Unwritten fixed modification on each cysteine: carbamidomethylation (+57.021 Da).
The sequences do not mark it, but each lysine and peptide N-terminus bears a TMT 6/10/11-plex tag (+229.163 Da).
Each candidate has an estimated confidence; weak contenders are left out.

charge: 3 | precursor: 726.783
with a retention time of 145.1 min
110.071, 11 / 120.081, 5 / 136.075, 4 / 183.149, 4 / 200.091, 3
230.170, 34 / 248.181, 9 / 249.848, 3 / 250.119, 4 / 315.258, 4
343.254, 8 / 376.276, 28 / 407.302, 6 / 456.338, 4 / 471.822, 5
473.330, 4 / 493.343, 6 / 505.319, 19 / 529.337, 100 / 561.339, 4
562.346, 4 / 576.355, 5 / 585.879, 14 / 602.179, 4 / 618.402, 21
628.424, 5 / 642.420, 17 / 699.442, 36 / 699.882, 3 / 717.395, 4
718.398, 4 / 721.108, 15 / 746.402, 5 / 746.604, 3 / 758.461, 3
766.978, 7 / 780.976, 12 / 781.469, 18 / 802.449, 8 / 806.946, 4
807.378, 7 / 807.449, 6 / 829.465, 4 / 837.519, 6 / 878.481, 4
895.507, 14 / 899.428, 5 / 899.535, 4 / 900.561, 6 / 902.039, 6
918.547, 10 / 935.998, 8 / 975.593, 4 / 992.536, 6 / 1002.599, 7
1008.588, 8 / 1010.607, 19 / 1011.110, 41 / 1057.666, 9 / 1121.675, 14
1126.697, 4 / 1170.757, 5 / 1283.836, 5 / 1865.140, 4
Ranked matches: {"ILKEDILNYLEK": "almost certain"}
Modified residues: only the fixed ones
Formula: C93[13C]12H175N18[15N]3O27
Calculated monoisotopic mass: 2177.3280 Da
Matched intensity: 65%
Backbone bonds with an ion: 11 of 11
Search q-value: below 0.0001
Source protein: Dihydrolipoamide acetyltransferase component of pyruvate dehydrogenase complex (DBT, A0ABI7YYP4)
Position in protein: 207-218
Protein's organism: Felis catus
Order not shown by the fragments: none
Peak identities: 136.075 -> imm(Y); 230.170 -> cleaved tag; 315.258 -> a1+; 343.254 -> b1+; 376.276 -> y1+; 407.302 -> b3++; 456.338 -> b2+; 471.822 -> b4++; 505.319 -> y2+; 529.337 -> b5++; 561.339 -> y7++; 585.879 -> b6++; 618.402 -> y3+; 642.420 -> b7++; 699.442 -> b8++; 721.108 -> precursor-NH3+++; 780.976 -> b9++; 781.469 -> y4+; 837.519 -> b10++; 878.481 -> y5-NH3+; 895.507 -> y5+; 902.039 -> b11++; 918.547 -> y11++; 1008.588 -> y6+; 1057.666 -> b5+; 1121.675 -> y7+; 1170.757 -> b6+; 1283.836 -> b7+

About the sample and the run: This one is from Felis catus. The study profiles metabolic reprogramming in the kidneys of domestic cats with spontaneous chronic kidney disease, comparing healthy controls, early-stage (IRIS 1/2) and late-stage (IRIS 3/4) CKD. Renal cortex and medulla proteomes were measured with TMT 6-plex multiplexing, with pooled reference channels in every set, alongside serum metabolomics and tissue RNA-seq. Sample conditions: material: kidney medulla. The protein sample was treated with trypsin for digestion. Instrument of acquisition: Orbitrap Fusion Lumos.